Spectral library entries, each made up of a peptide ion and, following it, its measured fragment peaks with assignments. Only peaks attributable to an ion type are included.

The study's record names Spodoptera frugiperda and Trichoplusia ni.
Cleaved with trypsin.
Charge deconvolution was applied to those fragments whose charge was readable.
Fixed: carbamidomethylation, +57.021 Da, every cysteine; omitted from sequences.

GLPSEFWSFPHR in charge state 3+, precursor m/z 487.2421
120.081	514 immonium F
143.118	694 a2
157.097	66 PS-CO internal
159.092	90 immonium W
171.112	78 b2
175.119	217 y1
185.093	77 PS internal
205.120	104 y3++
217.083	57 SE internal
296.124	189 PSE-H2O internal
312.178	68 y2
314.134	85 PSE internal
409.231	999 y3
461.206	96 PSEF internal
556.299	104 y4
643.334	490 y5
829.421	412 y6
976.485	173 y7
1105.504	76 y8
1192.551	352 y9
1289.613	168 y10
ID confidence: secure

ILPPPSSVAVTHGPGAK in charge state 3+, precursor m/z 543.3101
129.102	37 y1-H2O
130.086	16 y1-NH3
147.113	43 y1
167.118	17 PP-CO internal
195.113	33 PP internal
199.181	151 a2
218.150	20 y2
227.176	53 b2
334.180	21 y7++
372.224	26 y4
565.299	22 PPPSSV internal
566.304	106 y6
667.352	75 y7
766.422	21 y8
837.459	69 y9
1110.588	29 y12
1207.643	419 y13
1286.680	27 y14-H2O
1304.697	999 y14
1401.750	973 y15
ID confidence: secure

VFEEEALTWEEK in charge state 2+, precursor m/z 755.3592
120.081	575 immonium F
129.102	34 y1-H2O
147.113	72 y1
159.092	46 immonium W
201.087	39 EA internal
219.150	999 a2
231.097	59 EE-CO internal
241.082	127 EE-H2O internal
247.144	465 b2
249.124	175 FE-CO internal
258.145	102 y2-H2O
259.093	154 EE internal
276.155	167 y2
277.119	247 FE internal
288.135	81 TW internal
316.129	45 WE internal
330.130	71 EEA internal
370.125	112 EEE-H2O internal
376.187	128 b3
387.188	182 y3-H2O
388.137	75 EEE internal
405.198	165 y3
406.159	98 FEE internal
415.220	33 EALT internal
417.177	74 TWE internal
445.171	40 WEE internal
459.171	52 EEEA internal
505.231	59 b4
535.205	54 FEEE internal
546.218	40 TWEE internal
591.278	485 y4
674.312	58 y5-H2O
692.326	736 y5
705.313	35 b6
805.410	432 y6
876.448	574 y7
987.483	61 y8-H2O
988.471	56 y8-NH3
1005.490	510 y8
1116.524	91 y9-H2O
1117.511	58 y9-NH3
1134.533	706 y9
1245.565	245 y10-H2O
1263.574	946 y10
1410.645	222 y11
ID confidence: secure

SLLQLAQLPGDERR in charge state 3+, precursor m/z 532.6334
173.129	409 a2
175.119	50 y1
199.180	31 LL-CO internal
200.103	39 AQ internal
201.123	230 b2
214.155	34 LQ-CO internal
227.175	14 LL internal
230.635	14 y3++
242.150	124 LQ internal
296.196	11 b3-H2O
313.185	60 QLA internal
314.208	47 b3
331.221	51 y2
355.234	28 LLQ internal
421.729	35 y7++
426.272	18 LQLA internal
460.263	106 y3
632.844	61 y11-H2O++
711.356	41 y6-H2O
712.343	116 y6-NH3
729.363	204 y6
824.432	15 y7-H2O
842.448	20 y7
953.486	49 y8-NH3
970.507	82 y8
1024.510	16 y9-NH3
1041.544	471 y9
1154.629	814 y10
1264.675	81 y11-H2O
1282.688	744 y11
1395.771	999 y12
ID confidence: secure

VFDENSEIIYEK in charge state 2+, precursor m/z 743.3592
120.081	562 immonium F
129.103	47 y1-H2O
130.087	50 y1-NH3
136.076	36 immonium Y
147.113	118 y1
202.082	37 NS internal
219.149	716 a2
235.109	56 FD-CO internal
244.093	25 EN internal
245.076	81 DE internal
247.144	192 b2
258.145	100 y2-H2O
263.103	119 FD internal
265.119	31 YE-CO internal
276.155	174 y2
293.114	35 YE internal
330.165	58 SEI internal
331.126	58 ENS internal
359.118	52 DEN internal
362.172	149 b3
392.145	45 FDE internal
406.197	21 IYE internal
439.219	513 y3
443.254	27 SEII internal
444.207	72 NSEI internal
446.153	29 DENS internal
460.168	38 ENSE internal
463.220	26 a4
491.215	25 b4
506.188	26 FDEN internal
552.303	393 y4
665.386	185 y5
794.431	133 y6
881.463	261 y7
978.480	56 y8-NH3
995.507	303 y8
1106.538	48 y9-H2O
1107.530	81 y9-NH3
1124.550	288 y9
1221.560	115 y10-H2O
1239.575	999 y10
1386.644	214 y11
ID confidence: secure